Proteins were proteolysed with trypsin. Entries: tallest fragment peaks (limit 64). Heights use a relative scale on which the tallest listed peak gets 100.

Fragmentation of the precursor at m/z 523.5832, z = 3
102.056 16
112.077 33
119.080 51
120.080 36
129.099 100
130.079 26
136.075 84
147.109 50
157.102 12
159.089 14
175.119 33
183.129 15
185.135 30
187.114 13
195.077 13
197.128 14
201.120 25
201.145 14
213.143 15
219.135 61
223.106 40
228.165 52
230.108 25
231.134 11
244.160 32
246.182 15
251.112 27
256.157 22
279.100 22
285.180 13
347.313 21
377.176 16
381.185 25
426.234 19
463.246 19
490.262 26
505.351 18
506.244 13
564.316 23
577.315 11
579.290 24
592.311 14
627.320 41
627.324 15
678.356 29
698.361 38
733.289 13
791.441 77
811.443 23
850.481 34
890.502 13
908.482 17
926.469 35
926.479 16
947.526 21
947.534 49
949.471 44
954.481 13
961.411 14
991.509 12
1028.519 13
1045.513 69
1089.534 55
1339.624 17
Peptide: TQSYYDLAHLSDR
Confidence in the match: very high
Molecular formula: C68H101N19O24; Calculated monoisotopic mass: 1567.7267 Da; Error: +0.7 ppm; Explained intensity: 20%; Bonds covered: 9 of 12; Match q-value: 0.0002; Observed mass: 1567.728 Da; Residues whose order the peaks leave open: T1-Q2, S3-Y4, S11-D12
Annotated peaks:
102.056 16 n/a
112.077 33 n/a
119.080 51 n/a
120.080 36 n/a
129.099 100 n/a
130.079 26 n/a
136.075 84 Y immonium
147.109 50 n/a
157.102 12 n/a
159.089 14 n/a
175.119 33 y1+
183.129 15 n/a
185.135 30 n/a
187.114 13 n/a
195.077 13 n/a
197.128 14 n/a
201.120 25 n/a
201.145 14 n/a
213.143 15 n/a
219.135 61 n/a
223.106 40 n/a
228.165 52 n/a
230.108 25 n/a
231.134 11 n/a
244.160 32 n/a
246.182 15 n/a
251.112 27 n/a
256.157 22 n/a
279.100 22 n/a
285.180 13 n/a
347.313 21 n/a
377.176 16 y3+
381.185 25 n/a
426.234 19 n/a
463.246 19 n/a
490.262 26 y4+
505.351 18 n/a
506.244 13 n/a
564.316 23 n/a
577.315 11 n/a
579.290 24 n/a
592.311 14 n/a
627.320 41 y5+
627.324 15 n/a
678.356 29 n/a
698.361 38 y6+
733.289 13 n/a
791.441 77 n/a
811.443 23 y7+
850.481 34 n/a
890.502 13 n/a
908.482 17 n/a
926.469 35 y8+
926.479 16 n/a
947.526 21 n/a
947.534 49 n/a
949.471 44 n/a
954.481 13 n/a
961.411 14 n/a
991.509 12 n/a
1028.519 13 n/a
1045.513 69 n/a
1089.534 55 y9+
1339.624 17 y11+